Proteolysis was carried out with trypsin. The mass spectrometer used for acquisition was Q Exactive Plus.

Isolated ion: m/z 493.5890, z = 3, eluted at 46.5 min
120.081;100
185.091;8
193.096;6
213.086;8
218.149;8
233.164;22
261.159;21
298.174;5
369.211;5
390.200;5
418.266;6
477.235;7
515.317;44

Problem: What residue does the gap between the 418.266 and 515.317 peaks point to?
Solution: Difference 97.051, in line with proline (P) (residue mass 97.053).

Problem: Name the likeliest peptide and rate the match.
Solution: FLESPDFQPSIAK
Conf.: 0.99

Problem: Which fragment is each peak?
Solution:
| m/z | ion |
|---|---|
| 218.149 | y_2+ |
| 418.266 | y_4+ |
| 515.317 | y_5+ |
| 261.159 | b_2+ |
| 390.200 | b_3+ |
| 477.235 | b_4+ |
| 233.164 | a_2+ |
| 185.091 | int. SP |
| 213.086 | int. PD |
| 298.174 | int. PSI |
| 369.211 | int. PSIA |
| 120.081 | immonium F |

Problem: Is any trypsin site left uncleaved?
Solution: Zero missed sites.